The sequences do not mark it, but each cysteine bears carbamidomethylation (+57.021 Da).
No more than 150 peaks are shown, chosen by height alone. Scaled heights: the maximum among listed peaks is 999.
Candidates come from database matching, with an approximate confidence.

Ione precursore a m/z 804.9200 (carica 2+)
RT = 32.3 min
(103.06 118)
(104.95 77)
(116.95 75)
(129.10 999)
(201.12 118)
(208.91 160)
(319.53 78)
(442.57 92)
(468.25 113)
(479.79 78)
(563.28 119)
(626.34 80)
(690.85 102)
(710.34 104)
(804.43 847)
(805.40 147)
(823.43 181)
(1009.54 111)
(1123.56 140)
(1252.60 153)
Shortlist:
1. EVKENSVIFNNTSK: probable, 90%
Molecular formula: C69H113N19O25 | Error: +6.2 ppm | Explained intensity: 55% | Bond coverage: 7 of 13 | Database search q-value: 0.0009 | Taxon: Homo sapiens | Precursor neutral mass: 1607.825 Da | Residues the ladder does not order: E1-V2, S6-V7, N10-K14
Fragment matches:
129.10 y1-H2O
201.12 a2
468.25 b4-H2O
563.28 y5
690.85 y12²⁺
710.34 y6
823.43 y7
1009.54 y9
1123.56 y10
1252.60 y11

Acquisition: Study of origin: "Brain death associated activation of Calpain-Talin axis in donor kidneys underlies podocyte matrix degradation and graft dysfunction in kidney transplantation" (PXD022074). The material is from Homo sapiens. The sample: run type: fraction series; material: kidney cortex biopsy, pooled; fraction: gel slice 13. Proteolysis was carried out with trypsin. Tandem mass spectra were obtained on Q Exactive HF.